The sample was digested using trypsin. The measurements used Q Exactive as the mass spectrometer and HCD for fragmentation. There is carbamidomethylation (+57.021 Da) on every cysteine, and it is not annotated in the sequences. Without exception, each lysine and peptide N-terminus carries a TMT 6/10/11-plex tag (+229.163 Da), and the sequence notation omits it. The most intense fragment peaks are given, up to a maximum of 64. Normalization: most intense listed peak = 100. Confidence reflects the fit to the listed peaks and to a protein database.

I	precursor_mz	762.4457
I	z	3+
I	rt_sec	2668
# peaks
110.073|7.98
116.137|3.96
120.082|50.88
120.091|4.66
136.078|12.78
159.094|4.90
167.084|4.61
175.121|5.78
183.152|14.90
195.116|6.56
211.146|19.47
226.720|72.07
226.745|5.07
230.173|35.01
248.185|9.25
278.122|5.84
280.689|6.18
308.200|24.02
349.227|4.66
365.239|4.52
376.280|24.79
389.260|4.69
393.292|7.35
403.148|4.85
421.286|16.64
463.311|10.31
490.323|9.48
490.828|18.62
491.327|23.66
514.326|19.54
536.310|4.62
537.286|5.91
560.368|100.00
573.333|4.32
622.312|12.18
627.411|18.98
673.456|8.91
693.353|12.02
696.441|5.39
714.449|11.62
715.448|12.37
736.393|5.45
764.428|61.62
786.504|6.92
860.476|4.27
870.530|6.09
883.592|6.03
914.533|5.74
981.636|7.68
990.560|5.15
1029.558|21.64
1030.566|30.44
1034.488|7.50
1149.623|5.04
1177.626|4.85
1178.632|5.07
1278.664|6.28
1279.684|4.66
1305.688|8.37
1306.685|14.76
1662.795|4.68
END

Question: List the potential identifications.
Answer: GNLLSAEDFEPPLIPSK
Estimated confidence: confident
Other candidates: none close

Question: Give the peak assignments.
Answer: imm F = 120.08; intact tag = 230.17; y3 2+ = 280.69; internal-PPL = 308.20; y1 = 376.28; internal-SAED = 403.15; internal-PPLI = 421.29; y2 = 463.31; y7 2+ = 490.83; b3 = 514.33; y3 = 560.37; b4 = 627.41; y4 = 673.46; b5-H2O = 696.44; b5 = 714.45; y6 = 883.59; b7 = 914.53; b8 = 1029.56; b10 = 1305.69

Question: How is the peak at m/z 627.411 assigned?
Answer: m/z 627.411 is b4: the first 4 residues (GNLL), charge 1+.

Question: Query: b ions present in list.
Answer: b3, b4, b5, b7, b8 and b10.

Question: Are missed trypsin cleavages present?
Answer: None present.

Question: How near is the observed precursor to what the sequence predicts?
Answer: The calculated value is m/z 762.4313, and the resulting error is +18.9 ppm.